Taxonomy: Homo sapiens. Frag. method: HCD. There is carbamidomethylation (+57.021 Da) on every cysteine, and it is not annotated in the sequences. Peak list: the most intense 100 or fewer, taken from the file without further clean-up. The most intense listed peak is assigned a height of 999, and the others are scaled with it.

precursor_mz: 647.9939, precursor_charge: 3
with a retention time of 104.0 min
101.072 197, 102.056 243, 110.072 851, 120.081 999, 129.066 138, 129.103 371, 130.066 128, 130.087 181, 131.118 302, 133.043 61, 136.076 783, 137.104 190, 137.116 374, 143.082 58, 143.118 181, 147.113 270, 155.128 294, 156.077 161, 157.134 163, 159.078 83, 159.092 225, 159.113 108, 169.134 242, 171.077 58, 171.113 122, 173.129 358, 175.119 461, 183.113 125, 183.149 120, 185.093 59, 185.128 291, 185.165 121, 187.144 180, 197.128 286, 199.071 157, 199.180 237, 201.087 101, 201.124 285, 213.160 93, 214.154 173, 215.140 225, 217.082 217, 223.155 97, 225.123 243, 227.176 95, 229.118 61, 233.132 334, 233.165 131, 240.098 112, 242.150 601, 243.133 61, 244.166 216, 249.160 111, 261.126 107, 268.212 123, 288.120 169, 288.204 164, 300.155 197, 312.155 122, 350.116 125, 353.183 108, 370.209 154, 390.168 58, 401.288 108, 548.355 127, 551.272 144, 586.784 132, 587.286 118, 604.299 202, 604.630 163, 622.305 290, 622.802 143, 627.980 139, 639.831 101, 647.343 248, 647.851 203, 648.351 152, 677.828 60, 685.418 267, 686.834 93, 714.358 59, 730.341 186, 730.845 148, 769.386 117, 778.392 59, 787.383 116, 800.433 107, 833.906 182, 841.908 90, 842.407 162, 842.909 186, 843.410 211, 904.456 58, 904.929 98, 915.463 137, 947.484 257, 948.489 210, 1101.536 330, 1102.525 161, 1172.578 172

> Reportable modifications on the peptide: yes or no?
Nope.

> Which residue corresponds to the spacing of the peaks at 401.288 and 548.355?
gap=147.067; residue=phenylalanine (F); residue mass=147.068

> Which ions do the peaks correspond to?
y1 +R (175.119) | y2 +I (288.204) | y3 +L (401.288) | y4 +F (548.355) | y5 +H (685.418) | y6 +D (800.433) | y7 +D (915.463) | y9 +GE (1101.536) | y9++ (551.272) | y10 +A (1172.578) | y10++ (586.784) | y11++ +A (622.305) | y12++ +E (686.834) | y13++ +S (730.341) | b2 +IQ (242.150) | b3 +Q (370.209) | y12-H2O++ (677.828) | y15-H2O++ (841.908) | y15-NH3++ (842.407) | b2-NH3 (225.123) | b3-NH3 (353.183) | a2 (214.154) | int SEA (288.120) | Imm-Q (101.072) | Imm-E (102.056) | Imm-H (110.072) | Imm-F (120.081) | y10++ isotope (587.286) | y11++ isotope (622.802) | y13++ isotope (730.845) | y15-NH3++ isotope (842.909) | y15-NH3++ 2nd isotope (843.410)

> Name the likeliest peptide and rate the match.
- IQQLSEAAGEDDHFLIR, probability 99%

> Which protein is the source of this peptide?
RAB7A-interacting MON1-CCZ1 complex subunit 1 (RIMOC1, A6NDU8), residues 23 to 39.

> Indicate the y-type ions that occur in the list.
y1, y2, y3, y4, y5, y6, y7, y9, y10, y11, y12 and y13.

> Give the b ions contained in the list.
b2 and b3.

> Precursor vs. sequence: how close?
+0.3 ppm, based on a calculated m/z of 647.9937.